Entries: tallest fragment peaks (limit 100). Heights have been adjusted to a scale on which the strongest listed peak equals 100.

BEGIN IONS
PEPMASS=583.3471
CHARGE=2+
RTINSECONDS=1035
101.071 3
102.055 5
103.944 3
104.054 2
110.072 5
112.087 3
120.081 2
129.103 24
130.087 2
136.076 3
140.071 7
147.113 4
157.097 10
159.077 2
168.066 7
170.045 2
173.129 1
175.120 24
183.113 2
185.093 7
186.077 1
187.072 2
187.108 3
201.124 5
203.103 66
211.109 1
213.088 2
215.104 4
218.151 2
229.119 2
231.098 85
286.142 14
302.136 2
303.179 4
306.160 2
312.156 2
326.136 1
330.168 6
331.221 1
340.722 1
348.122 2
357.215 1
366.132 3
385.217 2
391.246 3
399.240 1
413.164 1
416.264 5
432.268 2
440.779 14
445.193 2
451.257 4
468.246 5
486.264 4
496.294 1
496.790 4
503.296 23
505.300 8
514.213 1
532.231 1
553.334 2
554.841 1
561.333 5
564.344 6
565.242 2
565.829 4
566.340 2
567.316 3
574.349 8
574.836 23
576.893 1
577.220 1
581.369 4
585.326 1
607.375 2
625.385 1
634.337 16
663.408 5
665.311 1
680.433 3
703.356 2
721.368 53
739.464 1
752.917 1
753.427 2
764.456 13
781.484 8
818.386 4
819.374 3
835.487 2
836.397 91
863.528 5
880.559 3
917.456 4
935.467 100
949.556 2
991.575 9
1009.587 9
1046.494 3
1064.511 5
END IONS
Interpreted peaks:
m/z 129.10: a2
m/z 175.12: y1
m/z 574.84: precursor-NH3^2
m/z 286.14: b3
m/z 440.78: y7^2
m/z 764.46: y6-NH3
m/z 157.10: b2
m/z 991.58: b9
m/z 1009.59: y8
m/z 574.35: precursor-H2O^2
m/z 781.48: y6
m/z 505.30: y8^2
m/z 564.34: y4-NH3
m/z 330.17: int EVT
m/z 663.41: y5-NH3
m/z 102.06: imm E
m/z 863.53: y7-NH3
m/z 110.07: imm H
m/z 468.25: b5-H2O
m/z 451.26: y3-NH3
m/z 486.26: b5
m/z 581.37: y4
m/z 496.79: y8-NH3^2
m/z 391.25: y6^2
m/z 680.43: y5
m/z 112.09: imm R-NH3
m/z 880.56: y7
m/z 567.32: b6-H2O
m/z 835.49: b8
m/z 385.22: b4
m/z 312.16: int EVT-H2O
m/z 432.27: y7-NH3^2
m/z 496.29: b9^2
m/z 585.33: b6
m/z 340.72: y5^2
m/z 554.84: y9^2
m/z 331.22: y2
m/z 357.22: a4
Candidates:
#1 GVEVTVIHRR (very high)
Chemical formula: C50H88N18O14
Precursor mass error: +5.9 ppm
Intensity explained: 30%
Bonds covered: 8 of 9
From protein: AhpF family protein/thioredoxin reductase (DVU_0283, Q72FD1)
Observed mass: 1164.680 Da
Peptide ends: one end was not made by the enzyme

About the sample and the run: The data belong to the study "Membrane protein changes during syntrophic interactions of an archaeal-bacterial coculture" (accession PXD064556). Species listed for the study: Nitratidesulfovibrio vulgaris str. Hildenborough and Methanococcus maripaludis S2. Sample details: material: whole cells; medium: CCMA medium, anaerobic, 37 °C; time: stationary phase. The enzyme used for digestion was trypsin. For these measurements the instrument was Orbitrap Exploris 480 and fragmentation was done by HCD.